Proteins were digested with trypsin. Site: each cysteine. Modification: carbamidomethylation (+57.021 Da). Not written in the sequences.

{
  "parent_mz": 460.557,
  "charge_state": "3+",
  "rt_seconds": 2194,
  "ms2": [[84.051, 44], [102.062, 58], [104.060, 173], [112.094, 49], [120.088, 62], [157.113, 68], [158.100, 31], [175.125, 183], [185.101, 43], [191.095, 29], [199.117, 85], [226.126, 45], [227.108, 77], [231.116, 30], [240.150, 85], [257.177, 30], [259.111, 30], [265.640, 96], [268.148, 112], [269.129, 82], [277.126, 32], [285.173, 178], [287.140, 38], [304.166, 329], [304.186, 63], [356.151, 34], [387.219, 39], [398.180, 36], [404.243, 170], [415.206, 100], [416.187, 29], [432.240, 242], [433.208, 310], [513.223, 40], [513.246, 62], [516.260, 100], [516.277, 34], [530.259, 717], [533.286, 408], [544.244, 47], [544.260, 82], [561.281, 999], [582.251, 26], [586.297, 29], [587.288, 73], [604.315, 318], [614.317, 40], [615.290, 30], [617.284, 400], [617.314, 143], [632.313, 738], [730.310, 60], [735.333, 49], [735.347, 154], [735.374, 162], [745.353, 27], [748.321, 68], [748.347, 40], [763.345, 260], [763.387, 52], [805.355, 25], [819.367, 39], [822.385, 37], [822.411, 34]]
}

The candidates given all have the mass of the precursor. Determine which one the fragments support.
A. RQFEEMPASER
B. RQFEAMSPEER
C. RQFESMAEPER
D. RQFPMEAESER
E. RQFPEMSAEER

Choice B (RQFEAMSPEER). Matched b and y ion counts: 4 for A, 10 for B, 5 for C, 2 for D and 3 for E.

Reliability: 99%
Ions assigned:
304.166	y2 +ER
433.208	y3 +E
530.259	y4 +P
617.284	y5 +S
748.321	y6 +M
819.367	y7 +A
432.240	b3 +RQF
561.281	b4 +E
632.313	b5 +A
763.345	b6 +M
287.140	y2-NH3
513.223	y4-NH3
730.310	y6-H2O
415.206	b3-NH3
544.244	b4-NH3
614.317	b5-H2O
615.290	b5-NH3
745.353	b6-H2O
257.177	a2
404.243	a3
533.286	a4